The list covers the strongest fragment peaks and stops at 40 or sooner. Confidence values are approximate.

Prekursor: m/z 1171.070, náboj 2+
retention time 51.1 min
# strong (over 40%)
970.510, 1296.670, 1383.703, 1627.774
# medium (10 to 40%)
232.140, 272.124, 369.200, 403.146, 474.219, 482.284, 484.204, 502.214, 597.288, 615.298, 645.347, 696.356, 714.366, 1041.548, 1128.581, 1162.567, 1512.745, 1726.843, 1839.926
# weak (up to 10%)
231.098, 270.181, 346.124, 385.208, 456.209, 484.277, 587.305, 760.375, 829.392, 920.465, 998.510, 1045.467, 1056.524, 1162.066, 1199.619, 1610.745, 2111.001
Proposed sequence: TEDGVLVDESPASAPLDYLHGR, 99%
Molecular formula: C101H157N27O37; Share of listed intensity explained: 97%; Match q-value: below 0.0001; Source protein: Peptidyl-prolyl cis-trans isomerase (GPY51_12355, A0A6L9JK86); Position in protein: 17-38; Neutral mass: 2340.125 Da; Residues whose order the peaks leave open: T1-E2, P15-L16, G21-R22
Annotated peaks: 1296.67 [y12], 1627.77 [y15], 970.51 [y8], 1383.70 [y13], 645.35 [y5], 1726.84 [y16], 1512.75 [y14], 597.29 [b6-H2O], 232.14 [y2], 502.21 [b5], 484.20 [b5-H2O], 615.30 [b6], 1041.55 [y9], 369.20 [y3], 1839.93 [y17], 474.22 [a5], 1128.58 [y10], 403.15 [b4], 1162.57 [p-NH3^2], 714.37 [b7], 696.36 [b7-H2O], 272.12 [internal-DGV], 482.28 [y4], 385.21 [internal-DGVL], 587.31 [a6], 998.51 [y19^2], 829.39 [b8], 920.47 [y17^2], 760.38 [y6], 1045.47 [b10], 1162.07 [p-H2O^2], 1199.62 [y11], 346.12 [b3], 231.10 [b2], 270.18 [internal-GVL], 1610.75 [y15-NH3]

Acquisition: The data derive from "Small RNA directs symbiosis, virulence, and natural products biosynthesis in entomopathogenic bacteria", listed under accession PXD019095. Derived from Photorhabdus laumondii. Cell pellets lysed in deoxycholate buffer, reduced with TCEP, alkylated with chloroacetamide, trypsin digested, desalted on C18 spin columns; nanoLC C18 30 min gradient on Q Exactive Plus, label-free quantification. The peptides come from proteins digested with trypsin.